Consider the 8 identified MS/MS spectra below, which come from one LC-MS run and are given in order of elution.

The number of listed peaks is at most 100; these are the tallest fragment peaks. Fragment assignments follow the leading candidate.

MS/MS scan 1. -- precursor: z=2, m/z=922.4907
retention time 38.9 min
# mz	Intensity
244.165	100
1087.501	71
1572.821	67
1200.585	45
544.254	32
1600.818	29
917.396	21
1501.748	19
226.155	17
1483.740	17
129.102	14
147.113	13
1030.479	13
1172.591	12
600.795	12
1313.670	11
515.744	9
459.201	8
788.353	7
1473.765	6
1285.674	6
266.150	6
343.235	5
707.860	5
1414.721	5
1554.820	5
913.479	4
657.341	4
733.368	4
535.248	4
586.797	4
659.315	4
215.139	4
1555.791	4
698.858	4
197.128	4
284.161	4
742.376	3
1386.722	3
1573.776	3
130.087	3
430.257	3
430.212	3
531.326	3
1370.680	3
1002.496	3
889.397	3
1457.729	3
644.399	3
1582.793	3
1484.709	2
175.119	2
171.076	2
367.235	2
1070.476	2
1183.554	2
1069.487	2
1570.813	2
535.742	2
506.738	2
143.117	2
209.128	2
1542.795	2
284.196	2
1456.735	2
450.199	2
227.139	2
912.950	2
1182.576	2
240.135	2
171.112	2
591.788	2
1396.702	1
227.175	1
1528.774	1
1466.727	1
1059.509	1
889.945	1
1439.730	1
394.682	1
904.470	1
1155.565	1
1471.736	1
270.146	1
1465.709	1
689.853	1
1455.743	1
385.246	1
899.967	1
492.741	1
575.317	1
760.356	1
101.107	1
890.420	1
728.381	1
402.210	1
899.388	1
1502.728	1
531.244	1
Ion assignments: y1 147.113 | y2 244.165 | y3 343.235 | y6 644.399 | b6 659.315 | b7 788.353 | b8 917.396 | b8(2+) 459.201 | b9 1030.479 | b9(2+) 515.744 | b10 1087.501 | b10(2+) 544.254 | b11 1200.585 | b11(2+) 600.795 | b12 1313.670 | b12(2+) 657.341 | b13 1414.721 | b13(2+) 707.860 | b14 1501.748 | b15 1600.818 | y1-18 129.102 | y1-17 130.087 | y2-18 226.155 | y2-17 227.139 | b8-18 899.388 | b8-18(2+) 450.199 | b9-18(2+) 506.738 | b10-18 1069.487 | b10-17 1070.476 | b10-18(2+) 535.248 | b10-17(2+) 535.742 | b11-18 1182.576 | b11-17 1183.554 | b11-18(2+) 591.788 | b13-18 1396.702 | b13-18(2+) 698.858 | b14-18 1483.740 | b14-18(2+) 742.376 | b15-18 1582.793 | a7 760.356 | a8 889.397 | a10 1059.509 | a11 1172.591 | a12 1285.674 | a13 1386.722 | a15 1572.821 | precursor-18(2+) 913.479 | internal-LG-28 143.117 | internal-LG 171.112 | internal-VP 197.128 | internal-LT 215.139 | internal-IL 227.175 | internal-SVP-18 266.150 | internal-SVP 284.161 | internal-LGI 284.196 | internal-GILT 385.246 | immonium K 101.107
Suggested sequence: RGSETQEELGILTSVPK, 0.99

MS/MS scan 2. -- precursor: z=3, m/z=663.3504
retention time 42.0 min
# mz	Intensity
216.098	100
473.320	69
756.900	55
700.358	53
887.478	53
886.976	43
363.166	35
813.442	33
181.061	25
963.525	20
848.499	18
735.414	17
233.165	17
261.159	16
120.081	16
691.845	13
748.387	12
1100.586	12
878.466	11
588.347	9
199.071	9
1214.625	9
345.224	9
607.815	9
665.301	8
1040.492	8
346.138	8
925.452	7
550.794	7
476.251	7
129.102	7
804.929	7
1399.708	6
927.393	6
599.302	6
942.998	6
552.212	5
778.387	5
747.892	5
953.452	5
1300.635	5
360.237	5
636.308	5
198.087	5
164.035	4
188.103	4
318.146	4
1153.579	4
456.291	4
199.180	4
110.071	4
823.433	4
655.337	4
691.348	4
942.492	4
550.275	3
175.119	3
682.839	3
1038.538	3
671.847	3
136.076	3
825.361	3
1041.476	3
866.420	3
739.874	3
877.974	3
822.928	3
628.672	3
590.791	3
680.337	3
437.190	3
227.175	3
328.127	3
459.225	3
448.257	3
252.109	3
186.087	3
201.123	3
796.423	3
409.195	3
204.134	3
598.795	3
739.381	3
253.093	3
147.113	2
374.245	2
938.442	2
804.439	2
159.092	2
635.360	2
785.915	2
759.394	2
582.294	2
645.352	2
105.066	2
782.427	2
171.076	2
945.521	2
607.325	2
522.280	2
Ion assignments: y1 147.113 | y2 204.134 | y3 360.237 | y4 473.320 | y5 588.347 | y6 735.414 | y7 848.499 | y8 963.525 | y9 1100.586 | y9(2+) 550.794 | y10 1214.625 | y10(2+) 607.815 | y11(2+) 671.847 | y12 1399.708 | y12(2+) 700.358 | y13(2+) 756.900 | y14(2+) 813.442 | y15(2+) 886.976 | b2 216.098 | b3 363.166 | b4 476.251 | y1-18 129.102 | y4-17 456.291 | y8-18 945.521 | y10-17(2+) 599.302 | y12-18(2+) 691.348 | y13-18(2+) 747.892 | y13-17(2+) 748.387 | y14-18(2+) 804.439 | y14-17(2+) 804.929 | y15-18(2+) 877.974 | y15-17(2+) 878.466 | y16-17(2+) 942.492 | b2-18 198.087 | b2-17 199.071 | b3-17 346.138 | b4-17 459.225 | b12-18(2+) 691.845 | a2 188.103 | a4 448.257 | internal-GQ 186.087 | internal-LL-28 199.180 | internal-LL 227.175 | internal-FL-28 233.165 | internal-NH 252.109 | internal-HD 253.093 | internal-FL 261.159 | internal-FLL 374.245 | internal-GQNH 437.190 | immonium H 110.071 | immonium F 120.081 | y15(2+) iso1 887.478 | y16-17(2+) iso1 942.998
Suggested sequence: SQFLLGQNHDIFDLRGK, 0.99

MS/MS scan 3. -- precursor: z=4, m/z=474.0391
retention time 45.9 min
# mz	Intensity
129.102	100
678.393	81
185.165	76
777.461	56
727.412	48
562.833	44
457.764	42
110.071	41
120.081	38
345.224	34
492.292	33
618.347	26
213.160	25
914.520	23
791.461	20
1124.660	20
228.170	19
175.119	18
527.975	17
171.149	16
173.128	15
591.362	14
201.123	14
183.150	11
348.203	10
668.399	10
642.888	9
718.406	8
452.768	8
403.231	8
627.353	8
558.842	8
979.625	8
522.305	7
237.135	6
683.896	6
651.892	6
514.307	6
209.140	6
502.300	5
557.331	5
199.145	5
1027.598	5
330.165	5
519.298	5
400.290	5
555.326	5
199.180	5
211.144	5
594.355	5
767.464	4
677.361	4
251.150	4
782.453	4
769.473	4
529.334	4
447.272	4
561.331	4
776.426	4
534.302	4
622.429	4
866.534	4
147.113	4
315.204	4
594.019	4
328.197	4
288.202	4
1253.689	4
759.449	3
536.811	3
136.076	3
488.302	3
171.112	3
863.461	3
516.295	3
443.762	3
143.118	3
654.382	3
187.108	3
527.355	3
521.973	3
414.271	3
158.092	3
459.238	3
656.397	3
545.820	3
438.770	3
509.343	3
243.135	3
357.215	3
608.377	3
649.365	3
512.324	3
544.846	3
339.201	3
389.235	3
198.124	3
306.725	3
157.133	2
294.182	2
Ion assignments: y1 175.119 | y2 288.202 | y3 345.224 | y4 492.292 | y5 591.362 | y6 678.393 | y7 777.461 | y7(2+) 389.235 | y8 914.520 | y8(2+) 457.764 | y9 1027.598 | y9(2+) 514.307 | y10 1124.660 | y10(2+) 562.833 | y11 1253.689 | y11(2+) 627.353 | y12(2+) 683.896 | y13(2+) 727.412 | y14(2+) 791.461 | y14(3+) 527.975 | y16(3+) 594.019 | b2 213.160 | b5 527.355 | b8 866.534 | b9 979.625 | b10(2+) 558.842 | b11(2+) 608.377 | b12(2+) 651.892 | y1-17 158.092 | y3-17 328.197 | y7-18 759.449 | y11-18(2+) 618.347 | y13-18(2+) 718.406 | y14-18(2+) 782.453 | b5-18 509.343 | b6-18 622.429 | b12-18(2+) 642.888 | a2 185.165 | internal-GL-28 143.118 | internal-GL 171.112 | internal-VV-28 171.149 | internal-SI-28 173.128 | internal-PL-28 183.150 | internal-VS 187.108 | internal-VV 199.145 | internal-SI 201.123 | internal-HV-28 209.140 | internal-PL 211.144 | internal-VK 228.170 | internal-HV 237.135 | internal-IE 243.135 | internal-LH 251.150 | internal-VKS 315.204 | internal-SIE 330.165 | internal-PLH 348.203 | internal-VVKS 414.271 | internal-PLHV 447.272 | internal-PLHVS 534.302 | immonium H 110.071 | immonium F 120.081 | y16(3+) iso1 594.355
Suggested sequence: LVVKSIEPLHVSVFGLR, 0.99

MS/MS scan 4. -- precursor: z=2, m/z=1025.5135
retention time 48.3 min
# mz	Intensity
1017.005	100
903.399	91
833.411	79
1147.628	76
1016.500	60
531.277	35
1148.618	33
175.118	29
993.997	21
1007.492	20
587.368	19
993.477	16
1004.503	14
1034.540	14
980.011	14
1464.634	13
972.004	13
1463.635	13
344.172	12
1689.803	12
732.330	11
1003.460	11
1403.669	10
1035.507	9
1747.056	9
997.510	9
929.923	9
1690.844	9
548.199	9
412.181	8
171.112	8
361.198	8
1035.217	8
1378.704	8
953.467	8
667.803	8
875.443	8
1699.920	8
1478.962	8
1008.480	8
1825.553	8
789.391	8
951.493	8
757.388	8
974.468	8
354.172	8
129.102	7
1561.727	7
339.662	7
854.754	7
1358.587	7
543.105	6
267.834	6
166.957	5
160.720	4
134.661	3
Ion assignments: y1 175.118 | y2 361.198 | y4 587.368 | y8 1034.540 | y9 1147.628 | y13(2+) 833.411 | b2 171.112 | b8 903.399 | b9 1016.500 | b12(2+) 667.803 | b13 1463.635 | b13(2+) 732.330 | b15 1689.803 | y2-17 344.172 | precursor-17(2+) 1017.005 | b13 iso1 1464.634
Suggested sequence: VAVDRSC(cam)DIGNFELLWR, 0.99

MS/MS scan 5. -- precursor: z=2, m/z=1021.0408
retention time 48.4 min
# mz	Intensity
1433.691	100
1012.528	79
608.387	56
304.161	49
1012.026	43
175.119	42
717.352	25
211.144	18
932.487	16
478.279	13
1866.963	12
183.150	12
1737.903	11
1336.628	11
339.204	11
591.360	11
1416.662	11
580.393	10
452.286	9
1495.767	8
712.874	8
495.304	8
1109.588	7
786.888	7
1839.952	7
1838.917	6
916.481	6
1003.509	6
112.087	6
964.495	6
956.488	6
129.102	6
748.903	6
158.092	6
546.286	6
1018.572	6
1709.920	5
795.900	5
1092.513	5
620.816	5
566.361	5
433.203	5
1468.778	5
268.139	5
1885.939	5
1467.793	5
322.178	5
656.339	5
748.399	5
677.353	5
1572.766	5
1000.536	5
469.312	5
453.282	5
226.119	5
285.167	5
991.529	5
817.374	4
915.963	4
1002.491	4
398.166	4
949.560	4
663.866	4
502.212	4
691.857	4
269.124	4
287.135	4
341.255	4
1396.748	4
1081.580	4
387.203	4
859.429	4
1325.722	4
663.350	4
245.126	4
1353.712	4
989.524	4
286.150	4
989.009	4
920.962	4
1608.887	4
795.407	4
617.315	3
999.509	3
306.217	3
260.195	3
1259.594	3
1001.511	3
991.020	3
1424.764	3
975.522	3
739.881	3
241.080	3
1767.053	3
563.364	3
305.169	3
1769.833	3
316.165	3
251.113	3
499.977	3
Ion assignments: y1 175.119 | y2 304.161 | y3 433.203 | y4 546.286 | y5 617.315 | y8 932.487 | y9 1092.513 | y11 1336.628 | y12 1433.691 | y12(2+) 717.352 | y13(2+) 795.407 | y14(2+) 859.429 | y15(2+) 915.963 | y16(2+) 964.495 | b2 211.144 | b4 452.286 | b5 608.387 | b8 949.560 | b9 1109.588 | b11 1353.712 | b11(2+) 677.353 | b12 1424.764 | b12(2+) 712.874 | b13 1495.767 | b13(2+) 748.399 | b14 1608.887 | b15 1737.903 | b16 1866.963 | y1-17 158.092 | y2-18 286.150 | y2-17 287.135 | y12-17 1416.662 | y13-17 1572.766 | y13-17(2+) 786.888 | b3-18 306.217 | b5-17 591.360 | b13-17(2+) 739.881 | a2 183.150 | a5 580.393 | a11 1325.722 | a12 1396.748 | a13 1467.793 | a15 1709.920 | precursor-18(2+) 1012.026 | precursor-17(2+) 1012.528 | internal-PF 245.126 | internal-QR 285.167 | internal-PFA 316.165 | internal-PLQ 339.204 | internal-PFAA 387.203 | internal-PLQR 495.304 | internal-PPFC(cam) 502.212 | immonium R-17 112.087 | b13(2+) iso1 748.903
Suggested sequence: LPLQRPPFC(cam)PFAALEER, 0.99

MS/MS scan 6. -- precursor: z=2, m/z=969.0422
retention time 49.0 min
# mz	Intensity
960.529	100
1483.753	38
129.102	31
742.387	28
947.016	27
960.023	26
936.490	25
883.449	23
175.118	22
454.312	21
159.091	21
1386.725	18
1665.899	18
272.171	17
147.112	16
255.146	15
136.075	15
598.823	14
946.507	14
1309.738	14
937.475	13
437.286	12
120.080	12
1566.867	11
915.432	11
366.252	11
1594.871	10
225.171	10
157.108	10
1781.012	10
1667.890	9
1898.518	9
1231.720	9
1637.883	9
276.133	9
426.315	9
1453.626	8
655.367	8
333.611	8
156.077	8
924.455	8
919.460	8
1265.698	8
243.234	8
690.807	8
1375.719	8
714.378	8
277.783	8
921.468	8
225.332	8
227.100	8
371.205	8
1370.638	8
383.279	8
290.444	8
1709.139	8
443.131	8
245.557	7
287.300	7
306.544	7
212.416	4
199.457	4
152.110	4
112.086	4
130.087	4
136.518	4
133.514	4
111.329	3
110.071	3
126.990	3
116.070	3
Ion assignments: y1 175.118 | y2 272.171 | y12 1386.725 | y13 1483.753 | y13(2+) 742.387 | y15 1667.890 | b3 383.279 | b4 454.312 | b11(2+) 598.823 | b12 1309.738 | b12(2+) 655.367 | b14 1594.871 | b15 1665.899 | y1-18 157.108 | y2-17 255.146 | b3-17 366.252 | b4-17 437.286 | a4 426.315 | a14 1566.867 | precursor-18(2+) 960.023 | precursor-17(2+) 960.529 | immonium R-17 112.086 | immonium W 159.091
Suggested sequence: RLLAPPSSSWTLWVAPR, 0.99

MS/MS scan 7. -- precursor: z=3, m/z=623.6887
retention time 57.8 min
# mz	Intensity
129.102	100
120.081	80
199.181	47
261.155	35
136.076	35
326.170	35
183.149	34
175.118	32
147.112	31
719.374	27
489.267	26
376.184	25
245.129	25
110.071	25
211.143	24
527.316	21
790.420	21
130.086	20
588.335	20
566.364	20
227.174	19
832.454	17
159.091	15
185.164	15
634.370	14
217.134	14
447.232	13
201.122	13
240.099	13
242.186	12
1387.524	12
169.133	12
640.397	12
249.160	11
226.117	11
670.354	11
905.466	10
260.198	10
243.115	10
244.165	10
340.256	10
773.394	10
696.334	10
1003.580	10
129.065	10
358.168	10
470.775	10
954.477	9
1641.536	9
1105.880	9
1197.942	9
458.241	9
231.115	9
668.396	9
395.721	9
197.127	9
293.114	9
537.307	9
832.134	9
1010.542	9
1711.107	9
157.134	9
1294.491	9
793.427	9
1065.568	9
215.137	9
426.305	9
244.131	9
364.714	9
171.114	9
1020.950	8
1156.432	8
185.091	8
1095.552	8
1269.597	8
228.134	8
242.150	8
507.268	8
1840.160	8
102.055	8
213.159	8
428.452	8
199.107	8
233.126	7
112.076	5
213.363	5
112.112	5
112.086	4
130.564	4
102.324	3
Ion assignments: y1 147.112 | y3 261.155 | y4 376.184 | y5 489.267 | y6 588.335 | y7 719.374 | y8 832.454 | y1-18 129.102 | y1-17 130.086 | y3-17 244.131 | y4-18 358.168 | y12-18(2+) 634.370 | b2-18 240.099 | b7-18 793.427 | a1 102.055
Suggested sequence: EQTPKLNLLLMVIDGGK, 0.90

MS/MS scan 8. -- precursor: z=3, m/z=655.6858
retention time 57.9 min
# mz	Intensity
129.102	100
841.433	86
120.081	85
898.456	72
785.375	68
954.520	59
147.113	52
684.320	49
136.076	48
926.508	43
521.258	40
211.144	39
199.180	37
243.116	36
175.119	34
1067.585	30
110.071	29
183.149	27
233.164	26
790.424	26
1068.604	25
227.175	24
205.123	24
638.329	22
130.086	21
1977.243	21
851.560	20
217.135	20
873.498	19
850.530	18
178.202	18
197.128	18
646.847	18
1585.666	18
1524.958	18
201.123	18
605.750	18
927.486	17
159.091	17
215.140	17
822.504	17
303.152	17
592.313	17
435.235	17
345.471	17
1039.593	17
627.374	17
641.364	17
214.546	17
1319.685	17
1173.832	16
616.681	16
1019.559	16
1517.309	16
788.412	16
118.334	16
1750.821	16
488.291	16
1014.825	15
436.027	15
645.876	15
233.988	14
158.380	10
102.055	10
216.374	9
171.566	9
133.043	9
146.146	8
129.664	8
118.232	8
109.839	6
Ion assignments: y1 147.113 | y5 521.258 | y6 684.320 | y7 785.375 | y8 898.456 | b7 841.433 | b8 954.520 | b9 1067.585 | b11(2+) 641.364 | y1-18 129.102 | y1-17 130.086 | y12-18(2+) 645.876 | immonium E 102.055 | immonium Y 136.076 | immonium W 159.091
Suggested sequence: NWREALALLLTYSGTEK, 0.90

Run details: Sample details: run type: standard. Method used for fragmentation: HCD. Origin: chemical peptide synthesis.